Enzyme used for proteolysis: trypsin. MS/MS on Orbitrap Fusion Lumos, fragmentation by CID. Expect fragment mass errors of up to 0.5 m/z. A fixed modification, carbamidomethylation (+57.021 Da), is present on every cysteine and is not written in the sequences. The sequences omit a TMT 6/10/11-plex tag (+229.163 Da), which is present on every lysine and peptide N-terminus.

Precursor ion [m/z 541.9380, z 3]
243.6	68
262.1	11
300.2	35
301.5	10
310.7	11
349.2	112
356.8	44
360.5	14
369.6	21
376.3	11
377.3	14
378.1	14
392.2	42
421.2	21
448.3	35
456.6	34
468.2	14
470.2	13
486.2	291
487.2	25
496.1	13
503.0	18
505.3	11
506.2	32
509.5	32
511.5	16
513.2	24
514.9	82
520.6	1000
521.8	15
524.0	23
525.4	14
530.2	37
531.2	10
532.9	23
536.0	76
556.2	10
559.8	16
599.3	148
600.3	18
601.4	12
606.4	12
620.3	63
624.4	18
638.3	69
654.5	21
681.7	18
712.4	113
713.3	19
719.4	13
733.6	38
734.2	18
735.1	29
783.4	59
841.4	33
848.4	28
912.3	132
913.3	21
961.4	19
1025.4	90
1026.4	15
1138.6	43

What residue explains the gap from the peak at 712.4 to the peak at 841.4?
The match is glutamate (E): gap 129.0, residue mass 129.0.

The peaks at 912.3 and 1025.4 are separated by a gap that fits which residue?
Subtraction gives 113.1, which matches the residue mass of leucine or isoleucine (L/I) (113.1).

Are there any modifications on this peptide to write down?
Yes, it is modified: oxidation on M1.

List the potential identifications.
M(ox)ENYELIHSSR [almost certain]

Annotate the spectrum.
y3	349.2
y4	486.2
y4^2+	243.6
y5	599.3
y5^2+	300.2
y6	712.4
y6^2+	356.8
y7	841.4
y7^2+	421.2
b2	506.2
b3	620.3
b4	783.4
b5	912.3
b5^2+	456.6
b6	1025.4
b6^2+	513.2
b7	1138.6
b8^2+	638.3
parent-H2O^3+	536.0
y4 isotope	487.2
y5 isotope	600.3
y6 isotope	713.3
b5 isotope	913.3
b6 isotope	1026.4

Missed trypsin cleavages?
None.